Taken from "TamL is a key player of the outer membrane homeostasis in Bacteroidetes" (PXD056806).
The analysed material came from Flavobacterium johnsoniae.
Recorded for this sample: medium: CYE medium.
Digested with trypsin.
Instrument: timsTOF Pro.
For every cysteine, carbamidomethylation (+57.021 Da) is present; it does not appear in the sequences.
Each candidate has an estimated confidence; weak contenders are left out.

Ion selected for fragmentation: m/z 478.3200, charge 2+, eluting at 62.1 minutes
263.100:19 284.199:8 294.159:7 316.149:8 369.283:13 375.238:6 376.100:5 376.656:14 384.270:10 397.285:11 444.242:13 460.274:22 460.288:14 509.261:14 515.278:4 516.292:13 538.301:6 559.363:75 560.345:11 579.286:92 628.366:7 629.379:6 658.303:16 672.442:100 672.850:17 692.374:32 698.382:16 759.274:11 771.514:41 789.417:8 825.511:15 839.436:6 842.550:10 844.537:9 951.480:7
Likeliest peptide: IAVIVLTAR
ID confidence: very high
PTMs: none | Chemical formula: C44H82N12O11 | Theoretical neutral mass: 954.6226 Da | Precursor error: +3.0 ppm | Explained intensity: 41% | Bonds covered: 5 of 8 | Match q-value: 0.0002 | Observed mass: 954.625 Da | Residues the ladder does not order: L6-R9
Explained peaks:
| m/z | ion |
|---|---|
| 284.199 | b3+ |
| 397.285 | b4+ |
| 460.288 | y4+ |
| 559.363 | y5+ |
| 672.442 | y6+ |
| 771.514 | y7+ |
| 825.511 | y8-NH3+ |
| 842.550 | y8+ |